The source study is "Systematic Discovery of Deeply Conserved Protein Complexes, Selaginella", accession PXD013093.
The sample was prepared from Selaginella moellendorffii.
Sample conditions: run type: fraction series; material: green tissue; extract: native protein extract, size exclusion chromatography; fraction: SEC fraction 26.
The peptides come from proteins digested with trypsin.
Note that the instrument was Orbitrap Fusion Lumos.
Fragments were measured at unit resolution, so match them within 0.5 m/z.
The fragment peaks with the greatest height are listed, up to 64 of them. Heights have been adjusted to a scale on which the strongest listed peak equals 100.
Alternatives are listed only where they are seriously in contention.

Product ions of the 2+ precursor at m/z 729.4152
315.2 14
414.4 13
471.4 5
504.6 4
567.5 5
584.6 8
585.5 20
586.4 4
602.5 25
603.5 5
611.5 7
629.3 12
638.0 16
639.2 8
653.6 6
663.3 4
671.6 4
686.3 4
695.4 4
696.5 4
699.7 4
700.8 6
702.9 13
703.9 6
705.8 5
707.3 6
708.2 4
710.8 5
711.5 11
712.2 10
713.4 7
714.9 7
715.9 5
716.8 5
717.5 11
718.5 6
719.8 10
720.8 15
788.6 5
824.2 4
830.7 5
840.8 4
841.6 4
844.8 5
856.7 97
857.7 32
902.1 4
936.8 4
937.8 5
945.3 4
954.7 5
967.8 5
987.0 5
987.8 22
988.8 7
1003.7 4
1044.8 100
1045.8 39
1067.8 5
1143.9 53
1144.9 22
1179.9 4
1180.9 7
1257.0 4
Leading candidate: SNIVGMPAALLLMK
Certainty: very strong
Alternatives: none found
Modified residues: none; Molecular formula: C65H116N16O17S2; Theoretical neutral mass: 1456.8146 Da; Bond coverage: 9 of 13; Measured neutral mass: 1456.816 Da; Order taken from the database: S1-N2, A8-L10, M13-K14
Interpreted peaks:
ion	m/z
b3	315.2
b4	414.4
b5	471.4
y4	504.6
b6-H2O	584.6
b6-NH3	585.5
b6-NH3 M+1	586.4
b6	602.5
b6 M+1	603.5
y12++	629.3
b7	699.7
p-H2O++	720.8
y8	856.7
y8 M+1	857.7
b10-H2O	936.8
b10	954.7
y9	987.8
y9 M+1	988.8
y10	1044.8
y10 M+1	1045.8
b11	1067.8
y11	1143.9
y11 M+1	1144.9
b12	1180.9
y12	1257.0